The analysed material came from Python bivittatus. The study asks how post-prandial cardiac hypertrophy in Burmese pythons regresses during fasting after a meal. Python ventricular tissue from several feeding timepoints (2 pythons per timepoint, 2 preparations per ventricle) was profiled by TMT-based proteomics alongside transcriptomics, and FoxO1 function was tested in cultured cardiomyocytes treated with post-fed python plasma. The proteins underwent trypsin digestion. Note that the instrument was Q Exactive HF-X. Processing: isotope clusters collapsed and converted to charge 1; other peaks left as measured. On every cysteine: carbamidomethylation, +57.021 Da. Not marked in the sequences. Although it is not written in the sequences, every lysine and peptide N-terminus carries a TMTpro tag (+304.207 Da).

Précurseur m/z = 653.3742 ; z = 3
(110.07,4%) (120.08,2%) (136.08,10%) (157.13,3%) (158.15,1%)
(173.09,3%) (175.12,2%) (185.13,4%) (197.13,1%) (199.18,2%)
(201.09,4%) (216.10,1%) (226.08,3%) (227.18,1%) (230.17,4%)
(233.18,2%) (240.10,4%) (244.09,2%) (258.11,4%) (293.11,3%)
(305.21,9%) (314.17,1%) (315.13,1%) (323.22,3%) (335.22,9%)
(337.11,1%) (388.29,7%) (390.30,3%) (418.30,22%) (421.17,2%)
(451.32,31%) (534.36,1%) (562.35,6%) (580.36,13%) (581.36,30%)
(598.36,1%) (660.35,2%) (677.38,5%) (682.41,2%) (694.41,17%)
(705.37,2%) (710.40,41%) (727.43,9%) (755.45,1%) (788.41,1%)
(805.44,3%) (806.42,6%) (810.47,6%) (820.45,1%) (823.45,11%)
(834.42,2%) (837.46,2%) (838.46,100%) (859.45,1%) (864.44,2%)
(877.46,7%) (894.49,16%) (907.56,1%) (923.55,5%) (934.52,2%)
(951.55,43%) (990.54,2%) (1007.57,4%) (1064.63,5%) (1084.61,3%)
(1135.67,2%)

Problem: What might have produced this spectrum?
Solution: LYEQIIAENEK, high

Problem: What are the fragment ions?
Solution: 136.08 -> imm(Y), 157.13 -> int IA-CO, 173.09 -> int AE-CO, 185.13 -> int IA, 199.18 -> int II-CO, 201.09 -> int AE, 216.10 -> int EN-CO, 226.08 -> int EN-H2O, 227.18 -> int II, 240.10 -> int EQ-H2O, 244.09 -> int EN, 258.11 -> int EQ, 293.11 -> int YE, 305.21 -> intact tag, 314.17 -> int IAE, 315.13 -> int AEN, 390.30 -> a1, 418.30 -> b1, 421.17 -> int YEQ, 451.32 -> y1, 562.35 -> y2-H2O, 580.36 -> y2, 581.36 -> b2, 677.38 -> y3-NH3, 682.41 -> a3, 694.41 -> y3, 710.40 -> b3, 805.44 -> y4-H2O, 806.42 -> y4-NH3, 810.47 -> a4, 820.45 -> b4-H2O, 823.45 -> y4, 838.46 -> b4, 877.46 -> y5-NH3, 894.49 -> y5, 923.55 -> a5, 934.52 -> b5-NH3, 951.55 -> b5, 990.54 -> y6-NH3, 1007.57 -> y6, 1064.63 -> b6, 1135.67 -> b7